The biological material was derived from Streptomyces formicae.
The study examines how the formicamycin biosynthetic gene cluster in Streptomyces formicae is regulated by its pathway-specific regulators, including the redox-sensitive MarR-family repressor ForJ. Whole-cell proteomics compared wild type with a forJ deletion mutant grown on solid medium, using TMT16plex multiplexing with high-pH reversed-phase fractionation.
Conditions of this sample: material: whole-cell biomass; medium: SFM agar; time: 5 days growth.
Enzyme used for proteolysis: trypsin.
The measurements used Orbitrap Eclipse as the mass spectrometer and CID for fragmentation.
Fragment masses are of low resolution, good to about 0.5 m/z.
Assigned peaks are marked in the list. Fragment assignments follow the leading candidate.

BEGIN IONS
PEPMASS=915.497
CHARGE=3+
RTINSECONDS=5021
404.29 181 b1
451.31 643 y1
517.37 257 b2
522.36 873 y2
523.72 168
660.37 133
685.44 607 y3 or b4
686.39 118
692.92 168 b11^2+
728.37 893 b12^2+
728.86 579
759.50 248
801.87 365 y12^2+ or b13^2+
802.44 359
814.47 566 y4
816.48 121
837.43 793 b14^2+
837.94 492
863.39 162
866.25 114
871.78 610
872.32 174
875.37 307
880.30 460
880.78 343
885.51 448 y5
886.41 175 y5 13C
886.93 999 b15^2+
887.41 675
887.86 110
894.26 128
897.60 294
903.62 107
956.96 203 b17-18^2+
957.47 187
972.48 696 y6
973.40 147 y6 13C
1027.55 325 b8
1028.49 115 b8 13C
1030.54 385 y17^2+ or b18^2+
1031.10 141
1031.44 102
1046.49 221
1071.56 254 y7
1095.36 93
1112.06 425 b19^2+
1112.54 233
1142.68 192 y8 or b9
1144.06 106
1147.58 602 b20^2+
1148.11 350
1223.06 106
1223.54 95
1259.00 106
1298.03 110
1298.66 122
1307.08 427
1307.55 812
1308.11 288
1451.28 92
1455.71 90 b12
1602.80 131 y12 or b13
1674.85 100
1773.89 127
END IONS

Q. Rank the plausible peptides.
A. [+304.2071]-VLPAGDAVDQNAFAVSAEYAK[+304.2071]
Assignment confidence: almost certain, 99%

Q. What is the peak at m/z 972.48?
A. m/z 972.48 corresponds to y6, i.e. the last 6 residues (SAEYAK), charge 1+.

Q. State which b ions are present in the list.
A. b1, b2, b8, b11, b12, b14, b15, b19 and b20.

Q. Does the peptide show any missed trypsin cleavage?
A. No.

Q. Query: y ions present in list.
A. y1, y2, y4, y5, y6 and y7.